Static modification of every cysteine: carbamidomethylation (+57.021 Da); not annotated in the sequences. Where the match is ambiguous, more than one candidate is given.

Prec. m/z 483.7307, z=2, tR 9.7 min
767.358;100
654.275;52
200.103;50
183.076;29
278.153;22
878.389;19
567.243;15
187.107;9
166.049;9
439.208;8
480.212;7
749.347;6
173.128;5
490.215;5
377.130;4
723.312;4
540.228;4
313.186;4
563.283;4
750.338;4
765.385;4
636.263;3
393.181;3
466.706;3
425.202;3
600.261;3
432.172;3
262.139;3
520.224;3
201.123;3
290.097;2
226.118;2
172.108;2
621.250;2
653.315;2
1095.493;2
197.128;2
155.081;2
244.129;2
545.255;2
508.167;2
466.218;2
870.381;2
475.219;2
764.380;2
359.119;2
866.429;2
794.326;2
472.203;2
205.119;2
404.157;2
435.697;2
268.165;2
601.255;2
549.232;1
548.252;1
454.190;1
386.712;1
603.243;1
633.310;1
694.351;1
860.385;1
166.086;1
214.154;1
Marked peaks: 278.153 y2 +MK, 393.181 y3 +D, 480.212 y4 +S, 567.243 y5 +S, 654.275 y6 +S, 767.358 y7 +L, 200.103 b2 +AQ, 313.186 b3 +L, 549.232 y5-H2O, 636.263 y6-H2O, 749.347 y7-H2O, 750.338 y7-NH3, 878.389 y8-NH3, 439.208 y8-H2O^2, 183.076 b2-NH3, 172.108 a2, 475.219 precursor-NH3^2, 173.128 int. LS-CO, 201.123 int. LS, 290.097 int. SSD, 377.130 int. SSSD
Proposed sequence: AQLSSSDMK
Probability: 99%
Modified residues: none
Chemical formula: C38H67N11O16S
Calculated monoisotopic mass: 965.4488 Da
Backbone bonds with an ion: 6 of 8
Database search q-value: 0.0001
Protein's organism: Saccharomyces cerevisiae
Precursor neutral mass: 965.447 Da

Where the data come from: organism=Saccharomyces cerevisiae. Experimental condition: strain: BY4741; material: isolated vacuoles; genotype: vps35 deletion; time: stationary phase. The peptides result from digestion with trypsin. Mass spectrometer Orbitrap Eclipse, fragmentation HCD.